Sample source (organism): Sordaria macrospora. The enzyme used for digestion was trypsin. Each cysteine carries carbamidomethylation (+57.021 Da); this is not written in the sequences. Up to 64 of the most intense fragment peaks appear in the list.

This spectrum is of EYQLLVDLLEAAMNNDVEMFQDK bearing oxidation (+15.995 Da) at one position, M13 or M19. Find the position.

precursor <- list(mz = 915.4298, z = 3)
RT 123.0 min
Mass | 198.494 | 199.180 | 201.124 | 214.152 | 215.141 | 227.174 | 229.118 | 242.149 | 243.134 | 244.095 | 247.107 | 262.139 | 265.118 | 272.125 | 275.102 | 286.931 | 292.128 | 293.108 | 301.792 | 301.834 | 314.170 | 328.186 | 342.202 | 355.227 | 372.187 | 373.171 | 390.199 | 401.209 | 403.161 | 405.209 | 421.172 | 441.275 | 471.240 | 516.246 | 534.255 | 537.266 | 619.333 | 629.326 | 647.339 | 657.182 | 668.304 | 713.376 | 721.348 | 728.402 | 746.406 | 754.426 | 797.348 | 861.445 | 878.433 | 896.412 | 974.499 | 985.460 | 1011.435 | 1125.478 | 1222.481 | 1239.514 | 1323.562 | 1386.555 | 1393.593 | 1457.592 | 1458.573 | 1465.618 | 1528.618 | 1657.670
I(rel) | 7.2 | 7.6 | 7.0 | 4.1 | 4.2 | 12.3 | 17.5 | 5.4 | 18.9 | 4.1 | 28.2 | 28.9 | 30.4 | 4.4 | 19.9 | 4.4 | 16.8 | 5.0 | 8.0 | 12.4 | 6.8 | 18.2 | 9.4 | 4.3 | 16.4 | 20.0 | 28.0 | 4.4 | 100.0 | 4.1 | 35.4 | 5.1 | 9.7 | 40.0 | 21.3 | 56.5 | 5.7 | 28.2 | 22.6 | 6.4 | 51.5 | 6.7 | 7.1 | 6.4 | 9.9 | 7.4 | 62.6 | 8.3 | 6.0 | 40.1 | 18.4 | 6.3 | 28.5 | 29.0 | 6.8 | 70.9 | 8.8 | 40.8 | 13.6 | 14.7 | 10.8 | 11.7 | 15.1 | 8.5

The evidence from y5 at 668.304, y6 at 797.348 and y10 at 1239.514 fits M13 and not M19. Result: site M13, EYQLLVDLLEAAM[+15.9949]NNDVEMFQDK.

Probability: 99%
Ion assignments:
y2 262.139
y3 390.199
y4 537.266
y5 668.304
y6 797.348
y7 896.412
y8 1011.435
y9 1125.478
y10 1239.514
y11 1386.555
y12 1457.592
y13 1528.618
y14 1657.670
b2 293.108
b3 421.172
b4 534.255
b5 647.339
b6 746.406
b7 861.445
b8 974.499
y3-H2O 372.187
y3-NH3 373.171
y10-NH3 1222.481
y12-CH4SO 1393.593
b2-H2O 275.102
b3-H2O 403.161
b4-H2O 516.246
b5-H2O 629.326
b6-H2O 728.402
a2 265.118
LL-CO internal 199.180
DL-CO internal 201.124
QL-CO internal 214.152
LL internal 227.174
DL internal 229.118
QL internal 242.149
LE internal 243.134
EAA internal 272.125
YQ internal 292.128
LEA internal 314.170
LVD internal 328.186
DLL internal 342.202
YQL internal 405.209
DLLE internal 471.240